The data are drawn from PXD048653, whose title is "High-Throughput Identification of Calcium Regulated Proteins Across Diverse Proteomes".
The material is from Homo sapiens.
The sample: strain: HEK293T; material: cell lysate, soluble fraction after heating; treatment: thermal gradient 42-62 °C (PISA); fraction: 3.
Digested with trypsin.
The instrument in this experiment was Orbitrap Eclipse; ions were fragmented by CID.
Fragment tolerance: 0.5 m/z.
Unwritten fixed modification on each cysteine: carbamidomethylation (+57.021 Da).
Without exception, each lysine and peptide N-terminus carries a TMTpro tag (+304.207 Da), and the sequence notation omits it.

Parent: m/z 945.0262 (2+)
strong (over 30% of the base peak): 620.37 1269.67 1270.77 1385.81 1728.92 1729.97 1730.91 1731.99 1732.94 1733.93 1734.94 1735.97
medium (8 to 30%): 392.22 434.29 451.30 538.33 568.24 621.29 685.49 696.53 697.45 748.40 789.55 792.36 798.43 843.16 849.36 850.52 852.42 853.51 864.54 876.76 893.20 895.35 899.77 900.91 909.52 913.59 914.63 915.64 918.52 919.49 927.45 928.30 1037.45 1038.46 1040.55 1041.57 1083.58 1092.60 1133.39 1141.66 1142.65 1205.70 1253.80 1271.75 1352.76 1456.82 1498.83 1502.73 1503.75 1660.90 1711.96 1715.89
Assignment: SLDQTSPCPLVLVR 0.90
Modified residues: only the fixed ones
Chemical formula: C76[13C]7H142N20[15N]2O25S
Error: -1.8 ppm
Bond coverage: 6 of 13
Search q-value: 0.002
Source protein: Dynamin-binding protein (DNMBP, Q6XZF7)
Residues whose order the peaks leave open: L2-D3, S6-C8, P9-V11, L12-R14
Identified fragments: 696.53 y6; 1040.55 y9; 1141.66 y10; 1269.67 y11; 392.22 b1; 620.37 b3; 748.40 b4; 849.36 b5; 1502.73 b11; 918.52 b6-H2O; 1385.81 b10-H2O; 621.29 b3 M+1; 850.52 b5 M+1